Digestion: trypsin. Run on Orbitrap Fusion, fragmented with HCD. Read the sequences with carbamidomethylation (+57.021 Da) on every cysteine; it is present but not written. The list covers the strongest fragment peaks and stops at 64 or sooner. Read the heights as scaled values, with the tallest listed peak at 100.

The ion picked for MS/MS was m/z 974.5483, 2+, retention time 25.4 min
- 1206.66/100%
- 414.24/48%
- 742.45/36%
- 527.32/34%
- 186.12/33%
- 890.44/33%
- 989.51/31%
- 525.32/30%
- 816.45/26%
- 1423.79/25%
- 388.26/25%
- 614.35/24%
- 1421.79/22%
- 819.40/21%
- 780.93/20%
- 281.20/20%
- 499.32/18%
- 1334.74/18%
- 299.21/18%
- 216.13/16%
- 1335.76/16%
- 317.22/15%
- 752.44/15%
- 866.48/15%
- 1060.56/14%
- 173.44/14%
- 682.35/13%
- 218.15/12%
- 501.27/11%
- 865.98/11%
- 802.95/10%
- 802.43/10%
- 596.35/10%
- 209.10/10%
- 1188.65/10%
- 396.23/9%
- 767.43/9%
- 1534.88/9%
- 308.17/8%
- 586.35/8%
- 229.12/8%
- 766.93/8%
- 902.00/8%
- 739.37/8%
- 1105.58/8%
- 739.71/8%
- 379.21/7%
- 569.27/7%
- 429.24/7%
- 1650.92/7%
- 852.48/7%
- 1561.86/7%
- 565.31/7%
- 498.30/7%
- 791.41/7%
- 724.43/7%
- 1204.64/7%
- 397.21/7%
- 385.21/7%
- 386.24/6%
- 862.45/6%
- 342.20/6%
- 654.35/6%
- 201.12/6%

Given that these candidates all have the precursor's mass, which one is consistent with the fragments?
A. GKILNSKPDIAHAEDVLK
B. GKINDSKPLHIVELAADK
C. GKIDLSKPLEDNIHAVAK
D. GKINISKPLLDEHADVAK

Candidate C, GKIDLSKPLEDNIHAVAK. The matched b and y ions number 2 for A, 2 for B, 19 for C and 6 for D.

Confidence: high, 99%
Ions assigned: [(218.15, "y2 +AK"), (317.22, "y3 +V"), (388.26, "y4 +A"), (525.32, "y5 +H"), (752.44, "y7 +NI"), (1206.66, "y11"), (1334.74, "y12 +K"), (1421.79, "y13 +S"), (1534.88, "y14 +L"), (186.12, "b2 +GK"), (299.21, "b3 +I"), (414.24, "b4 +D"), (527.32, "b5 +L"), (614.35, "b6 +S"), (742.45, "b7 +K"), (1423.79, "b13"), (780.93, "b14²⁺ +H"), (816.45, "b15²⁺ +A"), (865.98, "b16²⁺ +V"), (201.12, "y2-NH3"), (1188.65, "y11-H2O"), (281.20, "b3-H2O"), (396.23, "b4-H2O"), (397.21, "b4-NH3"), (596.35, "b6-H2O"), (724.43, "b7-H2O"), (499.32, "a5"), (216.13, "SK internal"), (229.12, "ID internal"), (308.17, "HAV internal"), (342.20, "IDL internal"), (379.21, "HAVA internal"), (429.24, "IDLS internal"), (682.35, "PLEDNI internal"), (866.48, "b16²⁺+i")]